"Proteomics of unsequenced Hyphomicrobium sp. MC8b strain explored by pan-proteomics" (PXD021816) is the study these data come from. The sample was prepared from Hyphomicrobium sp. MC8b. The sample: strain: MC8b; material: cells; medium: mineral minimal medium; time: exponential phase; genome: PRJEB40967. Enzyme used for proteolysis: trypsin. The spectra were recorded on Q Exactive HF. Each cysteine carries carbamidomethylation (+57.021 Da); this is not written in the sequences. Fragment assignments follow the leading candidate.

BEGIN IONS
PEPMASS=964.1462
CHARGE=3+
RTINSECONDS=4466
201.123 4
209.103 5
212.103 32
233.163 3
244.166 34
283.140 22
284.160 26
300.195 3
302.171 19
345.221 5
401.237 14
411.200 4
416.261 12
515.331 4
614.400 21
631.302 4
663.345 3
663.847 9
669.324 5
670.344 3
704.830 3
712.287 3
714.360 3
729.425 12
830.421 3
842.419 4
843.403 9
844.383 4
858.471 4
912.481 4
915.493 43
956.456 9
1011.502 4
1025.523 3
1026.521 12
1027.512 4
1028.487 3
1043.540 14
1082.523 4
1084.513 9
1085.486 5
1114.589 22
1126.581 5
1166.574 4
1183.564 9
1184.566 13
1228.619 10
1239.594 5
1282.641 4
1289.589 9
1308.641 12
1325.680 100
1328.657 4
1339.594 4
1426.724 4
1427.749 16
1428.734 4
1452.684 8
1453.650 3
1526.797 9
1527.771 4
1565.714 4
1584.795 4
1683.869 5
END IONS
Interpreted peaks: 212.10 [b2]; 283.14 [internal PNA]; 345.22 [y3]; 411.20 [internal PNAQ]; 416.26 [y4]; 515.33 [y5]; 614.40 [y6]; 663.35 [y13^2]; 729.43 [y7]; 858.47 [y8]; 915.49 [y9]; 956.46 [b9]; 1025.52 [y10-H2O]; 1026.52 [y10-NH3]; 1043.54 [y10]; 1114.59 [y11]; 1228.62 [y12]; 1289.59 [b12]; 1308.64 [y13-NH3]; 1325.68 [y13]; 1452.68 [b13]; 1584.80 [y15-NH3]
Assignment: NPSTGEKEIFGEYLPNAQGEDVVAGIR (very strong)
Modified residues: none; Elemental formula: C126H196N34O44; Precursor mass error: +0.8 ppm; Matched intensity: 56%; Bond coverage: 15 of 26; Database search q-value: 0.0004; From protein: Pyruvate, phosphate dikinase (SAMN04488557_2148, A0A1I7NGX0); Protein positions: 271-297; Precursor neutral mass: 2889.417 Da